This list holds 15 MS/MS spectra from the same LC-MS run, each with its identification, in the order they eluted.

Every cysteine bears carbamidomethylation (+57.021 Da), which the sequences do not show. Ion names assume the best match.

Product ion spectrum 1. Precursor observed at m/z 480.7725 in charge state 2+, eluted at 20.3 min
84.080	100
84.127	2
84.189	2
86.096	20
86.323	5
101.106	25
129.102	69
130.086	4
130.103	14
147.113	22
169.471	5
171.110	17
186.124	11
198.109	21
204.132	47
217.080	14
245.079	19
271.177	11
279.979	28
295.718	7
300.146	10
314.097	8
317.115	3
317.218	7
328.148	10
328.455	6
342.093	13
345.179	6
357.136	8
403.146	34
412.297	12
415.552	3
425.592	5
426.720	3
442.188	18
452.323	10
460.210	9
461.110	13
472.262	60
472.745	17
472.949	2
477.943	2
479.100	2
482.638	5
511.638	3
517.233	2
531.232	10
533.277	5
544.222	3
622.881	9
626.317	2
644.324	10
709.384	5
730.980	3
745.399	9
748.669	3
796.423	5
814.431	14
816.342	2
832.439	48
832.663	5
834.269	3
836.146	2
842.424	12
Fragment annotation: 84.080 -> imm(K-17), 86.096 -> imm(L/I), 101.106 -> a1, 129.102 -> y1-18, 130.086 -> y1-17, 147.113 -> y1, 186.124 -> y2-18, 204.132 -> y2, 317.218 -> y3, 328.148 -> b3-17, 345.179 -> b3, 403.146 -> int(SEDA), 442.188 -> b4-18, 460.210 -> b4, 472.262 -> precursor-17(2+), 531.232 -> b5, 626.317 -> b6-18, 644.324 -> b6, 745.399 -> y7, 796.423 -> b8-18, 814.431 -> b8, 832.439 -> y8
Matches: {"KSEDAILGK": 0.99}
Explained intensity: 62% | Backbone bonds with an ion: 8 of 8

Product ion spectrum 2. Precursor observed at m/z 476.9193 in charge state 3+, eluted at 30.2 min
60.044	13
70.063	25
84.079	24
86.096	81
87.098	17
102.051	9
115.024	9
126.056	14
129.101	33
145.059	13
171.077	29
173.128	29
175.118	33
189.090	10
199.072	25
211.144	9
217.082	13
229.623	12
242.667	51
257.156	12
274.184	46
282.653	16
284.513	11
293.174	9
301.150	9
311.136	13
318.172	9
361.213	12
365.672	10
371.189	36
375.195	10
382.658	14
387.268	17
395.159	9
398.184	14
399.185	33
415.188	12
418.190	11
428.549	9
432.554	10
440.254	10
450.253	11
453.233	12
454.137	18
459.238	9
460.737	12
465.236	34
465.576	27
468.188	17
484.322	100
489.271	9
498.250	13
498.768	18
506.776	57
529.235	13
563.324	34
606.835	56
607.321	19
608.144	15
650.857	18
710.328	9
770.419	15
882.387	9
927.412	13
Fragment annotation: 60.044 -> imm(S), 70.063 -> imm(P), 84.079 -> imm(K-17), 86.096 -> imm(L/I), 87.098 -> imm(L/I) M+1, 175.118 -> y1, 189.090 -> a2, 199.072 -> b2-18, 211.144 -> int(PI), 217.082 -> b2, 242.667 -> y4(2+), 257.156 -> y2-17, 274.184 -> y2, 301.150 -> int(KGD), 387.268 -> y3, 399.185 -> b4-18, 484.322 -> y4, 506.776 -> y9(2+), 563.324 -> y10(2+), 606.835 -> y11(2+), 770.419 -> y7, 927.412 -> b9-18
Matches: {"ESSLNKGDNPIVR": 0.99}
Explained intensity: 52% | Backbone bonds with an ion: 8 of 12

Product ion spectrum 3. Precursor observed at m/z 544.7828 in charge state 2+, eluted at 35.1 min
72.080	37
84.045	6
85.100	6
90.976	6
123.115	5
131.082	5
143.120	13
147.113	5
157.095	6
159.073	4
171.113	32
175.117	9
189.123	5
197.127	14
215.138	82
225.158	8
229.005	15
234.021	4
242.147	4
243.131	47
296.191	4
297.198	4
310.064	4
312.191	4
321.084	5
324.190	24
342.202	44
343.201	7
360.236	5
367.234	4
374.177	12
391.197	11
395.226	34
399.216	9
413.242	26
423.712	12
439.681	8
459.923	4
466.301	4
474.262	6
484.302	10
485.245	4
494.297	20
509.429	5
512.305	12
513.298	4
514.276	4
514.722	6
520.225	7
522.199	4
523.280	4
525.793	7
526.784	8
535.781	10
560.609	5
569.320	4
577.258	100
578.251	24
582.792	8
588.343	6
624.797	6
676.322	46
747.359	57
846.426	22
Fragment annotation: 72.080 -> imm(V), 84.045 -> imm(E-18), 157.095 -> int(VG), 171.113 -> int(VA), 175.117 -> y1, 215.138 -> a2, 243.131 -> b2, 324.190 -> b3-18, 342.202 -> b3, 374.177 -> y7(2+), 391.197 -> y3, 395.226 -> b4-18, 413.242 -> b4, 423.712 -> y8(2+), 494.297 -> b5-18, 512.305 -> b5, 520.225 -> y4, 535.781 -> precursor-18(2+), 569.320 -> b6, 577.258 -> y5, 676.322 -> y6, 747.359 -> y7, 846.426 -> y8
Matches: {"ELVAVGETDR": 0.99}
Explained intensity: 71% | Backbone bonds with an ion: 7 of 9

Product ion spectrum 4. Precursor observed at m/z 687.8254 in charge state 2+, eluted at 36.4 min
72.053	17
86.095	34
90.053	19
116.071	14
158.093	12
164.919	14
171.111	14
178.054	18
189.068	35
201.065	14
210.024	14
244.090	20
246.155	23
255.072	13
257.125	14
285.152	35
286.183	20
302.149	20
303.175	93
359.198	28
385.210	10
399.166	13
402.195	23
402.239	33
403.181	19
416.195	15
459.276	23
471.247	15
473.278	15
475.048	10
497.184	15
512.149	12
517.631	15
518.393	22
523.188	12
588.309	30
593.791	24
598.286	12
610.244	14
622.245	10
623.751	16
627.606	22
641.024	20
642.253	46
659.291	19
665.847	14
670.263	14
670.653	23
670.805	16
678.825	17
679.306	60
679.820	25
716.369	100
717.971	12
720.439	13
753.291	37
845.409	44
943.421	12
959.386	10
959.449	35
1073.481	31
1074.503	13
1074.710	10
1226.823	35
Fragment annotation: 86.095 -> imm(L/I), 158.093 -> y1-17, 171.111 -> int(GL), 189.068 -> b2, 244.090 -> int(NE), 246.155 -> y2, 285.152 -> int(GLN), 302.149 -> b3, 303.175 -> y3, 399.166 -> b4-17, 402.239 -> y4, 416.195 -> b4, 473.278 -> y5, 588.309 -> y6, 593.791 -> y12(2+), 642.253 -> b6-17, 659.291 -> b6, 678.825 -> precursor-18(2+), 679.306 -> precursor-17(2+), 716.369 -> y8, 845.409 -> y9, 959.449 -> y10, 1073.481 -> y11
Matches: {"MGLNNEGADAVGAR": 0.99}
Explained intensity: 53% | Backbone bonds with an ion: 10 of 13

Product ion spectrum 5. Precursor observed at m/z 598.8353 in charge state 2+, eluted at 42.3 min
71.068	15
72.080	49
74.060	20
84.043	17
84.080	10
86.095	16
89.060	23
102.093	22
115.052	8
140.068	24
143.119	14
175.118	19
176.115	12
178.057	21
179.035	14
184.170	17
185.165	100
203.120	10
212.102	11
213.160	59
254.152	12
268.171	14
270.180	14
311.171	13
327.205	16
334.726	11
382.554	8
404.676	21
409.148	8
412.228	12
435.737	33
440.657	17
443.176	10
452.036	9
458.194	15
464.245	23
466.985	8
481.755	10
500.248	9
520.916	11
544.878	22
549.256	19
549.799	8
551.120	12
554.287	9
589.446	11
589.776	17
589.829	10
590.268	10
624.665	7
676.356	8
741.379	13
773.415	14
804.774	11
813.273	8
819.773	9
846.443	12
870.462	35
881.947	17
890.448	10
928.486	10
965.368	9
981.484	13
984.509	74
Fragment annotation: 72.080 -> imm(V), 74.060 -> imm(T), 84.043 -> imm(E-18), 86.095 -> imm(L/I), 175.118 -> y1, 185.165 -> a2, 212.102 -> int(GGP), 213.160 -> b2, 270.180 -> b3, 327.205 -> b4, 435.737 -> y8(2+), 464.245 -> y9(2+), 589.829 -> precursor-18(2+), 676.356 -> y6, 773.415 -> y7, 870.462 -> y8, 984.509 -> y10
Matches: {"VIGGPPSAIETR": 0.99}
Explained intensity: 46% | Backbone bonds with an ion: 6 of 11

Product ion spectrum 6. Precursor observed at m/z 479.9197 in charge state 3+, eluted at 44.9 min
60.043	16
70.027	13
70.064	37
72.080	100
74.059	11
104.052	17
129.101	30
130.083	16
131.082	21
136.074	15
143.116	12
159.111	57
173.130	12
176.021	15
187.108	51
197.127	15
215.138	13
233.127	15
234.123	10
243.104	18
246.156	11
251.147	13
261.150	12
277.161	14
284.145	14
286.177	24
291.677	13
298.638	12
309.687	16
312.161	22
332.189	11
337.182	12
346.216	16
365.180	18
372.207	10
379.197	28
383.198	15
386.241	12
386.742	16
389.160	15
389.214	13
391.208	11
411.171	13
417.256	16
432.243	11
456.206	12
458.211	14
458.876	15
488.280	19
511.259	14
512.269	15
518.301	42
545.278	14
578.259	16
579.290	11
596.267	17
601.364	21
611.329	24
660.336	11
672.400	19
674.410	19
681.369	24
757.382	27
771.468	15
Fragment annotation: 70.064 -> imm(P), 72.080 -> imm(V), 136.074 -> imm(Y), 246.156 -> y2, 251.147 -> b2, 332.189 -> b6-18(2+), 379.197 -> y7(2+), 488.280 -> y4, 511.259 -> b4, 660.336 -> y6, 681.369 -> b6, 757.382 -> y7
Matches: {"IHPYVAPGDELAR": 0.99}
Explained intensity: 26% | Backbone bonds with an ion: 6 of 12

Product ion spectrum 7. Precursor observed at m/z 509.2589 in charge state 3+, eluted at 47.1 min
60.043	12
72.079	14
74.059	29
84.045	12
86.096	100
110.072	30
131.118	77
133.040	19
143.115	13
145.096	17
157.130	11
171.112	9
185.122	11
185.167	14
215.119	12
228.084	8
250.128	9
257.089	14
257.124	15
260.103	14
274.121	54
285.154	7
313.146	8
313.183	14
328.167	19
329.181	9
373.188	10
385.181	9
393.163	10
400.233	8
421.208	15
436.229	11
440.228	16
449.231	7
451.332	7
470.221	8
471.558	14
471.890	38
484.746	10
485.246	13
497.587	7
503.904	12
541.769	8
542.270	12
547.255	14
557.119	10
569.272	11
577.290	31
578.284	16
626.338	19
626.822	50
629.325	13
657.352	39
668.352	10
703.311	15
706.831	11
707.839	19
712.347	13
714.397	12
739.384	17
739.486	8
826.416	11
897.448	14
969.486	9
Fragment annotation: 60.043 -> imm(S), 72.079 -> imm(V), 84.045 -> imm(E-18), 86.096 -> imm(L/I), 110.072 -> imm(H), 257.124 -> int(ANA), 274.121 -> b2, 285.154 -> int(VAN), 329.181 -> int(ASAV), 373.188 -> b3, 440.228 -> y4, 449.231 -> y9(2+), 471.558 -> y14(3+), 484.746 -> y10(2+), 485.246 -> y10(2+) M+1, 541.769 -> y11(2+), 569.272 -> y5, 577.290 -> y12(2+), 626.822 -> y13(2+), 668.352 -> y6, 706.831 -> y14(2+), 739.384 -> y7, 826.416 -> y8, 897.448 -> y9
Matches: {"LCVANAASAVEHGAR": 0.99}
Explained intensity: 44% | Backbone bonds with an ion: 11 of 14

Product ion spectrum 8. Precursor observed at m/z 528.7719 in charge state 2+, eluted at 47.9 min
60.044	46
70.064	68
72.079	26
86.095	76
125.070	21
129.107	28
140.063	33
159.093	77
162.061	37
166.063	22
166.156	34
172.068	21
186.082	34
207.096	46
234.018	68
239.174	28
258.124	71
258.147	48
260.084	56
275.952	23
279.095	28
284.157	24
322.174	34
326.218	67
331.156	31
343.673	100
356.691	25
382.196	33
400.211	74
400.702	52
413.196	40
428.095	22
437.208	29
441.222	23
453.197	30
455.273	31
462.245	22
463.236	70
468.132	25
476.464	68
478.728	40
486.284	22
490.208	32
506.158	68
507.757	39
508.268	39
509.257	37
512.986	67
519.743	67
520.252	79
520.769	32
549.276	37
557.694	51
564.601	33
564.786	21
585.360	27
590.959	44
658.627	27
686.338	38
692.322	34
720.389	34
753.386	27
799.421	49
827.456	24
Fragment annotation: 60.044 -> imm(S), 86.095 -> imm(L/I), 159.093 -> imm(W), 258.124 -> b2, 343.673 -> y5(2+), 400.211 -> y6(2+), 462.245 -> y3, 508.268 -> b4, 520.252 -> precursor-17(2+), 549.276 -> y4, 686.338 -> y5, 799.421 -> y6
Matches: {"WAIHSTWR": 0.98}
Explained intensity: 27% | Backbone bonds with an ion: 4 of 7

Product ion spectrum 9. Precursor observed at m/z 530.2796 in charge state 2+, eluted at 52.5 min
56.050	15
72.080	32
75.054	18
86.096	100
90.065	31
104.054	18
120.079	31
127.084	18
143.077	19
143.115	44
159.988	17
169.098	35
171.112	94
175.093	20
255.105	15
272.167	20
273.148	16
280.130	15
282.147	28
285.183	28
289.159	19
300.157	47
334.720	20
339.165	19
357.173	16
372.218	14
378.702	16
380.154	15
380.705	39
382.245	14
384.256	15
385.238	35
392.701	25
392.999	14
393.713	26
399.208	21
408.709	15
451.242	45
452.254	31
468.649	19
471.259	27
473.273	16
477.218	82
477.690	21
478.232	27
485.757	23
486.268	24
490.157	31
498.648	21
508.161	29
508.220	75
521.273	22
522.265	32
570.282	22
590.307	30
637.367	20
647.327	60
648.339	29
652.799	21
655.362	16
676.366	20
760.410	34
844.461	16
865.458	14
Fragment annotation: 86.096 -> imm(L/I), 104.054 -> imm(M), 143.115 -> a2, 171.112 -> b2, 282.147 -> b3-18, 289.159 -> y2, 300.157 -> b3, 357.173 -> int(GELG), 380.705 -> y7(2+), 452.254 -> b5-18, 477.218 -> y4, 521.273 -> precursor-18(2+), 590.307 -> y5, 647.327 -> y6, 760.410 -> y7
Matches: {"LGELGIGMNR": 0.90}
Explained intensity: 37% | Backbone bonds with an ion: 6 of 9

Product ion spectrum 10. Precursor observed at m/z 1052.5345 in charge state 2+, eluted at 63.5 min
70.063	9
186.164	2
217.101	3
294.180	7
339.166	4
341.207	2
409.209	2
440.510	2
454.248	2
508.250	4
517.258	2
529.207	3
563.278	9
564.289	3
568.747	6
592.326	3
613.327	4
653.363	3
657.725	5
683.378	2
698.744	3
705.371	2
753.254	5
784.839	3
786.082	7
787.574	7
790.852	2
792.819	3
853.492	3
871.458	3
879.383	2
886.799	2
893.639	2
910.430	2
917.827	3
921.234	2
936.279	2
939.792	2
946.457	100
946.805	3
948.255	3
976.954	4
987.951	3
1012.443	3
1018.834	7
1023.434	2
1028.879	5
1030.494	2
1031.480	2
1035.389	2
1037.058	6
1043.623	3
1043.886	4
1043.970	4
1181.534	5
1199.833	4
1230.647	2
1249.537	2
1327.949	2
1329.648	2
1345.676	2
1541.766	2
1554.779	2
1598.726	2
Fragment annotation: 70.063 -> imm(P), 294.180 -> y2, 339.166 -> int(PPGS), 409.209 -> y3, 563.278 -> y5, 946.457 -> y19(2+), 1181.534 -> y11, 1345.676 -> b14, 1541.766 -> b16
Matches: {"LVPPGSTTVATM[Oxidation]SSPVPGDFK": 0.90}
Explained intensity: 45% | Backbone bonds with an ion: 6 of 20

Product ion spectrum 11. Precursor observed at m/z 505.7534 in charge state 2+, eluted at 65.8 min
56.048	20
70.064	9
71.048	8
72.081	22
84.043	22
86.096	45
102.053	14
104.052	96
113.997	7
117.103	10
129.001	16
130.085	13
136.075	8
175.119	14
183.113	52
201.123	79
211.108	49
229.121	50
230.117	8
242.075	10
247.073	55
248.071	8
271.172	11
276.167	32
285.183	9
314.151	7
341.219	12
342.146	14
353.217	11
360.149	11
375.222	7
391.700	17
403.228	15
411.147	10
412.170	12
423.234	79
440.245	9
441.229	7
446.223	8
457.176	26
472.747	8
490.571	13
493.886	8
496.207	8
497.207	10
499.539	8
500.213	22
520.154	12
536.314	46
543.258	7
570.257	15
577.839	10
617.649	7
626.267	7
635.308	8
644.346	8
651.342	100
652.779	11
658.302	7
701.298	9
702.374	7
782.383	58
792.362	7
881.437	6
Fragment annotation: 72.081 -> imm(V), 84.043 -> imm(E-18), 86.096 -> imm(L/I), 102.053 -> a1, 104.052 -> imm(M), 175.119 -> y1, 201.123 -> a2, 211.108 -> b2-18, 229.121 -> b2, 247.073 -> int(MD), 276.167 -> y2, 342.146 -> b3-18, 391.700 -> y6(2+), 423.234 -> y3, 441.229 -> y7(2+), 457.176 -> b4-18, 536.314 -> y4, 570.257 -> b5-18, 651.342 -> y5, 782.383 -> y6
Matches: {"EVMDLFTR": 0.99}
Explained intensity: 64% | Backbone bonds with an ion: 7 of 7

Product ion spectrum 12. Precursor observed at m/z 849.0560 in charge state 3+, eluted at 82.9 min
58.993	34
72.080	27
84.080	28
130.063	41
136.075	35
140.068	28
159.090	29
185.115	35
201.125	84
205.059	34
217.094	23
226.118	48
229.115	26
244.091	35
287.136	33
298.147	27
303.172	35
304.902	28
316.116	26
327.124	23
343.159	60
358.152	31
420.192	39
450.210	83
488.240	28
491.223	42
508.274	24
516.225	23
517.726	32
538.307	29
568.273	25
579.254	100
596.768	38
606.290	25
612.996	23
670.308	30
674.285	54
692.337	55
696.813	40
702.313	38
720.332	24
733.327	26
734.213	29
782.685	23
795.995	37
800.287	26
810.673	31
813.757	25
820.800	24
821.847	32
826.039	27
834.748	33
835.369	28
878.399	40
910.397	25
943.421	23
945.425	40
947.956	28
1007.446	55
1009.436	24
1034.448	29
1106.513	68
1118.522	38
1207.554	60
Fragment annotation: 72.080 -> imm(V), 201.125 -> a2, 217.094 -> y3-17(2+), 229.115 -> b2, 287.136 -> int(TGQ), 303.172 -> y2, 450.210 -> y3, 579.254 -> y4, 674.285 -> b7-18, 692.337 -> y5, 696.813 -> y12(2+), 878.399 -> y7, 910.397 -> b9, 1007.446 -> y8, 1034.448 -> b11-18, 1106.513 -> y9, 1207.554 -> y10
Matches: {"EVM[Oxidation]GTSAFAAATGQTVEDALEM[Oxidation]QR": 0.90}
Explained intensity: 37% | Backbone bonds with an ion: 11 of 23

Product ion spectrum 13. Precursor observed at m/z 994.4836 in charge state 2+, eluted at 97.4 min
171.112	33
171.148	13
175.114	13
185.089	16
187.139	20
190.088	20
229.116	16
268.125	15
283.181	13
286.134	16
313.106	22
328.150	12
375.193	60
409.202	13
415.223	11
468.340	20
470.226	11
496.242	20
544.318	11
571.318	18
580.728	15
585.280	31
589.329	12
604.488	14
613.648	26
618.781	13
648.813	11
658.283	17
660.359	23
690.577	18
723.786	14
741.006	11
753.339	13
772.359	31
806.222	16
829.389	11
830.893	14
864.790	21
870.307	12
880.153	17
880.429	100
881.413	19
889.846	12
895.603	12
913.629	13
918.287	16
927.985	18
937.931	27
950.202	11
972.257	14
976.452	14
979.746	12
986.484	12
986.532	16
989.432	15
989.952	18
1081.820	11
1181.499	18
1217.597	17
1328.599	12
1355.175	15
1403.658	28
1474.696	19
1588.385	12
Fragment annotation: 175.114 -> y1, 229.116 -> b2, 375.193 -> y3, 409.202 -> b4-18, 496.242 -> b5-18, 571.318 -> y5-18, 585.280 -> b6, 589.329 -> y5, 660.359 -> y6, 753.339 -> b7-18, 772.359 -> y14-18(2+), 880.429 -> y16(2+), 937.931 -> y17(2+), 1217.597 -> y11, 1328.599 -> b12, 1403.658 -> y12, 1474.696 -> y13
Matches: {"LDPTSAWDDDLVATLAER": 0.90}
Explained intensity: 39% | Backbone bonds with an ion: 9 of 17

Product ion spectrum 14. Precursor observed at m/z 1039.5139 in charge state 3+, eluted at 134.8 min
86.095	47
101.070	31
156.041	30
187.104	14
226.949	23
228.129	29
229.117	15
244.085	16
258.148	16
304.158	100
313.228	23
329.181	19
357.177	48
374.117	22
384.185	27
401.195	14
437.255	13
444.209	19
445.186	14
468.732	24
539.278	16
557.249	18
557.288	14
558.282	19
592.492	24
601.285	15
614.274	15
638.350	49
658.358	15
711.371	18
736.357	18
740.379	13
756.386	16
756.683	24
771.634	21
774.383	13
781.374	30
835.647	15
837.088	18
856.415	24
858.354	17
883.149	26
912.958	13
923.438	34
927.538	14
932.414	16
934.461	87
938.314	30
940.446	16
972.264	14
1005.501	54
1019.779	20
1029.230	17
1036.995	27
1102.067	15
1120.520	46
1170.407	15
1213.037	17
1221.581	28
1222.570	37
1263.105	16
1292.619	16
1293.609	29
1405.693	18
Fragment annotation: 86.095 -> imm(L/I), 229.117 -> b2, 304.158 -> y2, 329.181 -> a4, 357.177 -> b4, 539.278 -> b6-18, 557.288 -> b6, 638.350 -> b7-18, 736.357 -> y6, 934.461 -> y8, 1005.501 -> y9, 1036.995 -> y20-17(2+), 1102.067 -> y21(2+), 1120.520 -> y10, 1221.581 -> y11, 1222.570 -> y23-17(2+), 1292.619 -> y12, 1405.693 -> y13
Matches: {"DLAGVTVEELANELGAELATDAPTDAFVER": 0.90}
Explained intensity: 42% | Backbone bonds with an ion: 12 of 29

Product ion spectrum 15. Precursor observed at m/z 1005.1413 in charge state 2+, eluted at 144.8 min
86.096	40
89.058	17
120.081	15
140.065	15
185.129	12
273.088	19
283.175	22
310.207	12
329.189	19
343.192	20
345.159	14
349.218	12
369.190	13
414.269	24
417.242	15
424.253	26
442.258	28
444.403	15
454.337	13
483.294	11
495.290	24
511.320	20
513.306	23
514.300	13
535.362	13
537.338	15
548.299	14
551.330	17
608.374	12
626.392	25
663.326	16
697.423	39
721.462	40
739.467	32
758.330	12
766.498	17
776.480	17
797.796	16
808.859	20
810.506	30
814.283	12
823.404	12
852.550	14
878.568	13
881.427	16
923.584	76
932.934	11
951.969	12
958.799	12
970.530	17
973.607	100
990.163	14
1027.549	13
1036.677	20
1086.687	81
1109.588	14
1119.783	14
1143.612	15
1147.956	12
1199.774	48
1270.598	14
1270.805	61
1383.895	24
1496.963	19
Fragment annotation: 86.096 -> imm(L/I), 120.081 -> imm(F), 185.129 -> b2, 343.192 -> b4, 414.269 -> a5, 424.253 -> b5-18, 442.258 -> b5, 495.290 -> b6-18, 513.306 -> b6, 551.330 -> y5, 608.374 -> b7-18, 626.392 -> b7, 721.462 -> b8-18, 739.467 -> b8, 810.506 -> b9, 923.584 -> b10, 973.607 -> y9, 1036.677 -> b11, 1086.687 -> y10, 1199.774 -> y11, 1270.805 -> y12, 1383.895 -> y13, 1496.963 -> y14
Matches: {"LAGTVALLALLPVIIFGVTK": 0.99}
Explained intensity: 56% | Backbone bonds with an ion: 10 of 19

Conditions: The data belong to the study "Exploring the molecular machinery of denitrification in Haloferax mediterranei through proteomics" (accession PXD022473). The sample was obtained from Haloferax mediterranei ATCC 33500. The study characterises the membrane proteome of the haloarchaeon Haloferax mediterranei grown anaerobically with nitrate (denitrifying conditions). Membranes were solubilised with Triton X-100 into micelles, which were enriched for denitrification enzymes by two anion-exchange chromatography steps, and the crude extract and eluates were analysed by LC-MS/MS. Sample conditions: strain: R-4 (ATCC 33500); material: membrane fraction (detergent micelles); genotype: wild type; treatment: anaerobic with 50 mM nitrate (denitrifying); time: 6 days anaerobic incubation; medium: 20% salt water with 0.5% yeast extract; extract: Triton X-100 solubilised membrane proteins; method: reversed-phase peptide LC, positive ESI QTOF, Auto MS/MS. The digesting enzyme was trypsin. Fragmentation | CID.